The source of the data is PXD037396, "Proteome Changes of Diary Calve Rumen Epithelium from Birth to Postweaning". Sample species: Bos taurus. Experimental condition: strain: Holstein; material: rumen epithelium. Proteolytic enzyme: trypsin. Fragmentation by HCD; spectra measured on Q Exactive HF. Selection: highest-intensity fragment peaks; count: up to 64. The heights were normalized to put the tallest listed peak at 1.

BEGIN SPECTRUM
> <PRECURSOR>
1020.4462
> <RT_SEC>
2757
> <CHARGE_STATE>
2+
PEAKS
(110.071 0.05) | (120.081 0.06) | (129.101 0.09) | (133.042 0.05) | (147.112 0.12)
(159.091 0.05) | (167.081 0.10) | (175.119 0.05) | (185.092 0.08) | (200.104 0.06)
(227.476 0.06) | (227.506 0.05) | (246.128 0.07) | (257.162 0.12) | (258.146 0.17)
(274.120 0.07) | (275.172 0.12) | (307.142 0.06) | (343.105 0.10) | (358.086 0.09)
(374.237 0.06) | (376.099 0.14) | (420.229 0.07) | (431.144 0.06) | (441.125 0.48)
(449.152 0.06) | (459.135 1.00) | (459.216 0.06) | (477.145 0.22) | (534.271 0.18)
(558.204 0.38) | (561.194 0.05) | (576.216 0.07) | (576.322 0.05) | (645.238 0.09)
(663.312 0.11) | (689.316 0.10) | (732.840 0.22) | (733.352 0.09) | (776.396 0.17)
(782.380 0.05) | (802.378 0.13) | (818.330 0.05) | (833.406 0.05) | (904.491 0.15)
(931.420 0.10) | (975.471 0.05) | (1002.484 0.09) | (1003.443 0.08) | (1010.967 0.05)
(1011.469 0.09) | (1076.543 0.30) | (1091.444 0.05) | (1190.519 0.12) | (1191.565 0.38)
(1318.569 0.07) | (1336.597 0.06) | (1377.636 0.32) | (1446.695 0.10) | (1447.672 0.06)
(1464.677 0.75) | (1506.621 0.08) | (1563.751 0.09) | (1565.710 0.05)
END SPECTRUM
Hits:
1) C[+39.9949]MTTVSWDGDKLEC[+57.0215]VQK: likely
Peak identities:
- y1-18, 129.101
- imm C(cam), 133.042
- y1, 147.112
- imm W, 159.091
- y2-18, 257.162
- y2-17, 258.146
- int(SW), 274.120
- y2, 275.172
- b3-18, 358.086
- y3, 374.237
- b3, 376.099
- a4, 449.152
- b4-18, 459.135
- b4, 477.145
- y4, 534.271
- b5-18, 558.204
- b5, 576.216
- b6-18, 645.238
- y5, 663.312
- y11^2, 689.316
- y12^2, 732.840
- y6, 776.396
- y13^2, 782.380
- y7, 904.491
- y8-17, 1002.484
- y9, 1076.543
- y10, 1191.565
- y11, 1377.636
- y12-17, 1447.672
- y12, 1464.677
- b13, 1506.621
- y13, 1563.751